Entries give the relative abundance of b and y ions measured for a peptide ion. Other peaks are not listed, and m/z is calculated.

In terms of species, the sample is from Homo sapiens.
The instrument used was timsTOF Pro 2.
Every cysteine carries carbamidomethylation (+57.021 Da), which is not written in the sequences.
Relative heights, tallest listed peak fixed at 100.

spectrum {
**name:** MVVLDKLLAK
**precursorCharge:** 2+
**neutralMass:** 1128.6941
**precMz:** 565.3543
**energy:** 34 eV
231.116  13 b2 / 330.185  42 b3 / 331.234  35 y3 / 443.269  58 b4 / 444.318  35 y4 /
572.413  40 y5 / 686.391  35 b6 / 687.440  84 y6 / 799.475  56 b7 / 800.524  100 y7 /
899.592  52 y8 / 912.559  28 b8 / 983.596  37 b9 / 998.661  65 y9
}

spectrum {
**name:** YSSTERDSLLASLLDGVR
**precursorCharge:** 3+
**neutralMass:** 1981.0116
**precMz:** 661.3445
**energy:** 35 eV
331.209  73 y3 / 446.236  43 y4 / 520.238  100 b9^2 / 559.320  72 y5 / 576.780  54 b10^2 /
672.404  43 y6 / 759.436  88 y7 / 830.473  43 y8 / 839.353  66 b7 / 866.465  56 y16^2 /
909.981  70 y17^2 / 926.385  77 b8 / 943.557  34 y9 / 1039.469  34 b9 / 1152.553  33 b10 /
1310.622  47 b12
}

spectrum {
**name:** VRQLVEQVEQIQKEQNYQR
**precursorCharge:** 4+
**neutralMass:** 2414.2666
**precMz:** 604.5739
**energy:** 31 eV
303.178  39 y2 / 363.219  76 b6^2 / 384.235  46 b3 / 427.248  51 b7^2 / 466.241  51 y3 /
476.782  59 b8^2 / 483.244  50 y7^2 / 497.319  93 b4 / 547.273  72 y8^2 / 580.284  56 y4 /
596.388  82 b5 / 603.815  100 y9^2 / 605.333  53 b10^2 / 661.875  50 b11^2 / 667.844  68 y10^2 /
708.342  44 y5 / 725.430  49 b6 / 732.365  52 y11^2 / 781.900  51 y12^2 / 837.385  49 y6 /
845.929  40 y13^2 / 853.489  27 b7 / 854.473  72 b14^2 / 910.450  46 y14^2 / 952.557  41 b8 /
965.480  44 y7 / 975.524  49 b16^2 / 1081.600  44 b9 / 1093.538  39 y8 / 1206.623  13 y9 /
1209.659  43 b10 / 1334.681  29 y10
}

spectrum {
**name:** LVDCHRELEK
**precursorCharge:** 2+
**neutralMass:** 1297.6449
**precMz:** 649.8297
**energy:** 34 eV
674.383  80 y5 / 910.420  83 b7 / 971.473  69 y7 / 1086.500  100 y8 / 1152.547  55 b9
}

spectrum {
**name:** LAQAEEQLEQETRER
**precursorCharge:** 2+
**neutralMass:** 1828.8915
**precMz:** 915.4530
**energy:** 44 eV
304.162  100 y2 / 313.187  95 b3 / 818.411  65 y6 / 1060.538  47 y8 / 1446.682  47 y11
}

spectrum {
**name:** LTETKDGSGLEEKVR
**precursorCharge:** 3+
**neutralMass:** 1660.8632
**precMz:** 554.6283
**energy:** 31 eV
274.187  36 y2 / 330.687  20 y5^2 / 402.282  23 y3 / 415.740  34 y7^2 / 487.767  47 y9^2 /
531.325  61 y4 / 545.280  32 y10^2 / 609.328  100 y11^2 / 659.852  60 y12^2 / 660.367  41 y5 /
724.373  88 y13^2 / 773.452  25 y6 / 774.897  21 y14^2 / 830.473  25 y7 / 832.405  40 b8 /
889.426  19 b9 / 917.505  23 y8 / 974.527  17 y9 / 1002.510  29 b10 / 1089.553  29 y10 /
1217.648  18 y11
}

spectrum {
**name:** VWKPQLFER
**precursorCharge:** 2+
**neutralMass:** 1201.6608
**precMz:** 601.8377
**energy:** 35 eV
304.162  44 y2 / 451.230  33 y3 / 564.314  33 y4 / 692.373  32 y5 / 789.425  100 y6 /
917.520  56 y7 / 1103.600  14 y8
}

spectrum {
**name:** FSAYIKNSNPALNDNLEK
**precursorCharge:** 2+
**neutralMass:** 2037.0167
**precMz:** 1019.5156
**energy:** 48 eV
235.108  52 b2 / 469.208  49 b4 / 582.292  77 b5 / 618.309  38 y5 / 732.352  40 y6 /
824.430  21 b7 / 845.436  33 y7 / 911.462  29 b8 / 916.473  36 y8 / 1013.526  54 y9 /
1025.505  100 b9 / 1127.569  26 y10 / 1193.595  30 b11 / 1214.601  49 y11 / 1306.679  26 b12 /
1328.644  39 y12 / 1456.739  26 y13
}

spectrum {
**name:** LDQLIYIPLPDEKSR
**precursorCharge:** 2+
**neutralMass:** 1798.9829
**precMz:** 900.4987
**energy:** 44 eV
357.177  70 b3 / 470.261  71 b4 / 519.289  40 y4 / 583.345  25 b5 / 634.315  47 y5 /
731.368  24 y6 / 746.408  100 b6 / 844.452  94 y7 / 859.492  77 b7 / 941.505  95 y8 /
1054.589  85 y9 / 1217.652  50 y10 / 1330.737  30 y11 / 1443.821  33 y12
}